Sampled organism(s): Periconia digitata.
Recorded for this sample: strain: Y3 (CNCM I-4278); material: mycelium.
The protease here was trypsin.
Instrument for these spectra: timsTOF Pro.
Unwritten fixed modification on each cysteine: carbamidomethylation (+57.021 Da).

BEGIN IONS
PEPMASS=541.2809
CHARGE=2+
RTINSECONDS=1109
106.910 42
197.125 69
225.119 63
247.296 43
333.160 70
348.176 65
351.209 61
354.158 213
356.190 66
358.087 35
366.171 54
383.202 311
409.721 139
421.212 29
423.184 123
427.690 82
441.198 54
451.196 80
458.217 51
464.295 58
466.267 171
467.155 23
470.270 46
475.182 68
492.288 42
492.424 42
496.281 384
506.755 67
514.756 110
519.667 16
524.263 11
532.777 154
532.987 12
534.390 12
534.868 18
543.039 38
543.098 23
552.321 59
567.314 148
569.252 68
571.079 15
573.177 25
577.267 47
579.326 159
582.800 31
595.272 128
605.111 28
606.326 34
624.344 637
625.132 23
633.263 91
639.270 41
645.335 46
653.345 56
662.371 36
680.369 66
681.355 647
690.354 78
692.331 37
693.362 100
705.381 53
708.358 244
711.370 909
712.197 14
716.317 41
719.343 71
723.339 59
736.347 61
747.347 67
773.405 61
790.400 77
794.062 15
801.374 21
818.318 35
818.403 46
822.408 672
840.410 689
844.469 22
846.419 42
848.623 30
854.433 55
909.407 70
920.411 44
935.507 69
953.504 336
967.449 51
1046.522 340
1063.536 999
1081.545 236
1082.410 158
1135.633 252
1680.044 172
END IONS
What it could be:
1) QIESGAIHIN, 0.99
Modified residues: none
Elemental formula: C46H76N14O16
Calculated mass: 1080.5564 Da
Matched intensity: 51%
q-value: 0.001
From protein: Aldehyde dehydrogenase domain-containing protein (PDIGIT_LOCUS7924, A0A9W4UF56)
Observed mass: 1080.547 Da
Order not fixed by the main ion series: H8-N10
Peaks accounted for:
383.202 → y3
496.281 → y4
567.314 → y5
624.344 → y6
711.370 → y7
356.190 → y7++
840.410 → y8
953.504 → y9
458.217 → b4
366.171 → y3-NH3
693.362 → y7-H2O
822.408 → y8-H2O
935.507 → y9-H2O
225.119 → b2-NH3
354.158 → b3-NH3
441.198 → b4-NH3
569.252 → b6-NH3
681.355 → b7-H2O
818.403 → b8-H2O
532.777 → precursor-NH3++
1081.545 → precursor